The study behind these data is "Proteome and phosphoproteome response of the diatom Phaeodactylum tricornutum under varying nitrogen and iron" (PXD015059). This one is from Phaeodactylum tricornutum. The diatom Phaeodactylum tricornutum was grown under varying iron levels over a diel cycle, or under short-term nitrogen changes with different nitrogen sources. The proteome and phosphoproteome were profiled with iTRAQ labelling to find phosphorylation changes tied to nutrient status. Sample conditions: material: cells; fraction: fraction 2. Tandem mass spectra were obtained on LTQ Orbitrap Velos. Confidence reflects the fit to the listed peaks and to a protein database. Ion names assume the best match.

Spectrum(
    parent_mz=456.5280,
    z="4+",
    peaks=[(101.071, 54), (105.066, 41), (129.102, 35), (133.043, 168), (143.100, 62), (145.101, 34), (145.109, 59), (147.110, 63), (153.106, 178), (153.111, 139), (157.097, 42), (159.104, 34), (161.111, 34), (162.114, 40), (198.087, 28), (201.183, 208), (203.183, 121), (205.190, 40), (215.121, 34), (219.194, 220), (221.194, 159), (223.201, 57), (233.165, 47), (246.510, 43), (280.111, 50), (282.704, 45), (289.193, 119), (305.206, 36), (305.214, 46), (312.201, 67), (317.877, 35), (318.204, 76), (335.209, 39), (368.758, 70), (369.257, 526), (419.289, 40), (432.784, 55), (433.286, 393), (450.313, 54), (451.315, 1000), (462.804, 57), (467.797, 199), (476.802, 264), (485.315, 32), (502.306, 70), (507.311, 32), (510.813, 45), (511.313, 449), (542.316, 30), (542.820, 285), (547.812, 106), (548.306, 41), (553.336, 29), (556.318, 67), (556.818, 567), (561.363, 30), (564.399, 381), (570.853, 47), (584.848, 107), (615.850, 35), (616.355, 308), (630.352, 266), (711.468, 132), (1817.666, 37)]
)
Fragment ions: y1 = 451.32 | y2 = 564.40 | y2^2+ = 282.70 | y3 = 711.47 | b1^2+ = 369.26 | b2^2+ = 433.29 | b3^2+ = 476.80 | b4^2+ = 556.82 | b5^2+ = 630.35 | b3-H2O^2+ = 467.80 | b4-H2O^2+ = 547.81 | b4-NH3^2+ = 548.31 | imm. Q = 101.07 | imm. C(cam) = 133.04 | intact tag = 305.21
Leading candidate: (itraq8)-K(itraq8)QSC(cam)FLK(itraq8), secure, 99%
PTMs: an iTRAQ 8-plex tag on the N-terminus, an iTRAQ 8-plex tag on K1, carbamidomethylation on C4 and an iTRAQ 8-plex tag on K7 | Chemical formula: C61[13C]21H139N20[15N]3O20S | Theoretical neutral mass: 1822.0903 Da | Share of listed intensity explained: 51% | Cleavages seen: 6 of 6 | Observed mass: 1822.083 Da | Stretches of unproven order: none